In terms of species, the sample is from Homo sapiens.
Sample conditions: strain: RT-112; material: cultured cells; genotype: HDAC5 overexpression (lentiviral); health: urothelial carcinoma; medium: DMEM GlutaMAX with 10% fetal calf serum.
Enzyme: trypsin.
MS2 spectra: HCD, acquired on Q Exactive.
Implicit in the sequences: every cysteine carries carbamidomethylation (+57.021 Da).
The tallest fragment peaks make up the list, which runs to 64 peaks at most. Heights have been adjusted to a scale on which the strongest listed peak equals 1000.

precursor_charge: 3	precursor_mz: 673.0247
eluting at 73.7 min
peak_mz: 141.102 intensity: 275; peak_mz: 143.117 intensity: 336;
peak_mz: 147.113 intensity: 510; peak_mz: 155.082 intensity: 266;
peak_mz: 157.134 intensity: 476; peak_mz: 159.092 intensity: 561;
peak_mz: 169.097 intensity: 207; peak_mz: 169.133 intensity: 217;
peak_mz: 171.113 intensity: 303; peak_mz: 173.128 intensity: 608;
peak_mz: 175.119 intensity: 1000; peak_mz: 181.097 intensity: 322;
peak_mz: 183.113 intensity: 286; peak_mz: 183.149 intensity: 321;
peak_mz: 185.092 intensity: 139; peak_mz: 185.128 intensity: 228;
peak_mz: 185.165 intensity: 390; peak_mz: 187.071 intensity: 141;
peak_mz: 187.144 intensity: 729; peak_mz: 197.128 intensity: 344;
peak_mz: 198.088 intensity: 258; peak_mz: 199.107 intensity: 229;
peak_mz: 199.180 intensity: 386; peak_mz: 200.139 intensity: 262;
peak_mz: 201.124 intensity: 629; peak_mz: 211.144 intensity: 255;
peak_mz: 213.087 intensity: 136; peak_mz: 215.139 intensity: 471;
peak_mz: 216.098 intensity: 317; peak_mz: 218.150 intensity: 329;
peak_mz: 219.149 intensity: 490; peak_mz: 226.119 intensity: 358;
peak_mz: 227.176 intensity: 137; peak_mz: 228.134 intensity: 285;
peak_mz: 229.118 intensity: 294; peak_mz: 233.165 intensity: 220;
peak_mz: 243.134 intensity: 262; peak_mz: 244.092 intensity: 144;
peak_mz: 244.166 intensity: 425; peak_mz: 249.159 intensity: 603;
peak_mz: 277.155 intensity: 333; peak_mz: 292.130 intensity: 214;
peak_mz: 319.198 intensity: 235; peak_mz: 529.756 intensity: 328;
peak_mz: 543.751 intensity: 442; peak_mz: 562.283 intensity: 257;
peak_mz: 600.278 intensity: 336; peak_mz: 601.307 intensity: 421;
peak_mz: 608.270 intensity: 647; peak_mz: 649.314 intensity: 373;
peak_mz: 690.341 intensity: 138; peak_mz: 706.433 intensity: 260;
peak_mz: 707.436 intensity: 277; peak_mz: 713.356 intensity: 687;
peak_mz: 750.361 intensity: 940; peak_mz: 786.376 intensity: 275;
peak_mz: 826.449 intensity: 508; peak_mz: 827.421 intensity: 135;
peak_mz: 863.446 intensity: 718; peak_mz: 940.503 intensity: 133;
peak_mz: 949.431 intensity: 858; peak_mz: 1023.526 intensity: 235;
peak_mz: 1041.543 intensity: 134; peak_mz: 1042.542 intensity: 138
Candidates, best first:
  YGHELLINTLITSGADTAK: 0.99
PTMs: none
Elemental formula: C89H145N23O30
Calculated monoisotopic mass: 2016.0528 Da
Error: -0.2 ppm
Intensity explained: 30%
Neutral mass: 2016.052 Da
Order taken from the database: Y1-L5, N8-T9, G14-D16
Interpreted peaks: 147.113 [y1]; 198.088 [int SGA-18]; 200.139 [y2-18]; 201.124 [y2-17]; 216.098 [int SGA]; 218.150 [y2]; 244.092 [int GAD]; 319.198 [y3]; 562.283 [y6]; 600.278 [b5]; 649.314 [y7]; 713.356 [b6]; 750.361 [y8]; 826.449 [b7]; 863.446 [y9]; 1023.526 [b9-18]; 1041.543 [b9]; 1042.542 [b9 M+1]